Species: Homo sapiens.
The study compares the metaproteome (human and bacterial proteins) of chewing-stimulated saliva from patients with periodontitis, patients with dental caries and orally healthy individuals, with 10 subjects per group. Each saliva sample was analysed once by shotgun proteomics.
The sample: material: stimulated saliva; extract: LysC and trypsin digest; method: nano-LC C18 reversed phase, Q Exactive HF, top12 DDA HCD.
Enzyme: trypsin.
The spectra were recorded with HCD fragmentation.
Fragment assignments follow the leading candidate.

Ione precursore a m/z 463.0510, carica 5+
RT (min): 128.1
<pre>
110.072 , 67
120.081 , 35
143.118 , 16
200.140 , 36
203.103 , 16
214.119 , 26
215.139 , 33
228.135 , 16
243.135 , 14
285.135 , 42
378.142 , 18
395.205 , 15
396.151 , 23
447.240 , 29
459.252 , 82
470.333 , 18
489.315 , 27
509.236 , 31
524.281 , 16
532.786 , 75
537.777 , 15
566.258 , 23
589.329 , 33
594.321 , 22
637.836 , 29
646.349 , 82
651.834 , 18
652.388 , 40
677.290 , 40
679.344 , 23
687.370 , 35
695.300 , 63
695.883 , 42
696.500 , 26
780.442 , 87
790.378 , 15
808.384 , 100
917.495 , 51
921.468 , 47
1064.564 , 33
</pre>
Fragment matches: {"489.315": "y4+", "780.442": "y6+ +QY", "917.495": "y7+ +H", "459.252": "y7++", "1064.564": "y8+ +F", "532.786": "y8++", "589.329": "y9++ +I", "646.349": "y10++ +N", "695.883": "y11++ +V", "243.135": "b2+ +LE", "509.236": "b4+ +EH", "808.384": "b7+ +LEG", "921.468": "b8+ +I", "637.836": "y10-NH3++", "687.370": "y11-NH3++", "790.378": "b7-H2O+", "215.139": "a2+", "200.140": "int(NI-CO)", "214.119": "int(VN)", "228.135": "int(NI)", "285.135": "int(FH)", "378.142": "int(EEH-H2O)", "396.151": "int(EEH)", "110.072": "immonium H", "120.081": "immonium F"}
What it could be:
* LEEHLEGIVNIFHQYSVRK, very high
Modified residues: none
Calculated mass: 2310.2121 Da
Backbone bonds with an ion: 10 of 18
Protein: Protein S100-A12 (S100A12, P80511)
Species: Homo sapiens
Order not shown by the fragments: L1-E2, E3-H4, L5-G7, Q14-Y15, S16-K19